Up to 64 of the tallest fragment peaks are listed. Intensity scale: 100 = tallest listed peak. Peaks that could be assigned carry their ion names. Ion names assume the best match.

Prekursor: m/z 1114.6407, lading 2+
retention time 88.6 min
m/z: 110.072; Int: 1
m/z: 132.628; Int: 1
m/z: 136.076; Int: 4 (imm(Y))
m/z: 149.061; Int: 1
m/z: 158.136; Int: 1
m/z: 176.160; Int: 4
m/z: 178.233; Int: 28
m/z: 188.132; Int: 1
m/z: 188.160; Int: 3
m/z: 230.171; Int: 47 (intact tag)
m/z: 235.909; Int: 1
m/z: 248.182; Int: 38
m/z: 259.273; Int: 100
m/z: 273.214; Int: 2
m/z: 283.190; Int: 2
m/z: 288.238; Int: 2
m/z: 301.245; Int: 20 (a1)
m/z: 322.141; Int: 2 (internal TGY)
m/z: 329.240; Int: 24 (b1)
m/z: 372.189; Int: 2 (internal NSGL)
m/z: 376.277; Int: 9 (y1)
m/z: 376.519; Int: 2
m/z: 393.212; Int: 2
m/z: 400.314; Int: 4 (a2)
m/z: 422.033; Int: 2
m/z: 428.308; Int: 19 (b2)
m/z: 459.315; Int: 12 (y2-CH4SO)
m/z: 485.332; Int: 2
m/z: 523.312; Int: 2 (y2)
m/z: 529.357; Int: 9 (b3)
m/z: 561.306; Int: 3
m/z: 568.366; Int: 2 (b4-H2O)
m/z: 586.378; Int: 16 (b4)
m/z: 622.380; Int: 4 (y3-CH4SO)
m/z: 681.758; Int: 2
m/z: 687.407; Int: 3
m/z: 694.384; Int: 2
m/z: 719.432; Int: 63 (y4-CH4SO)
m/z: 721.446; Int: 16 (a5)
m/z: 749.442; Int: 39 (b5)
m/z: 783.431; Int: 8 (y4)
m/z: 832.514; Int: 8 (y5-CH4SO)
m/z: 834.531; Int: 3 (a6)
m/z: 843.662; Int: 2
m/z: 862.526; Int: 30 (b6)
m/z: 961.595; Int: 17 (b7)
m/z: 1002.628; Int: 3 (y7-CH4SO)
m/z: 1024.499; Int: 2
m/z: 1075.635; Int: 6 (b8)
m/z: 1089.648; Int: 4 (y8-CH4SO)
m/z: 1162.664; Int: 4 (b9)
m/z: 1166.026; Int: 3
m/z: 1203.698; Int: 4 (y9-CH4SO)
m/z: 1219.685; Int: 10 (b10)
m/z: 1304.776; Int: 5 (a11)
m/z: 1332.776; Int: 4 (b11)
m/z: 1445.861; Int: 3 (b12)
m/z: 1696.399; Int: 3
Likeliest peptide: (tmt)-VVTGYLVNSGLLPYM(ox)K(tmt) [near certain]
Modifications: a TMT 6/10/11-plex tag on the N-terminus, oxidation on M15 and a TMT 6/10/11-plex tag on K16; Backbone bonds with an ion: 14 of 15; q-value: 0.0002; Protein match: Aconitate hydratase A (citB, P09339); Location: 490-505; Measured neutral mass: 2227.267 Da; Order not shown by the fragments: P13-Y14

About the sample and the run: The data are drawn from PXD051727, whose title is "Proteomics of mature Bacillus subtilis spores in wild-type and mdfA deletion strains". The biological source of the sample is Bacillus subtilis PY79. The sample: strain: PY79; material: mature spores; extract: high pH reversed-phase peptide fraction; fraction: 8. For digestion, trypsin was used. These spectra were measured on Orbitrap Fusion.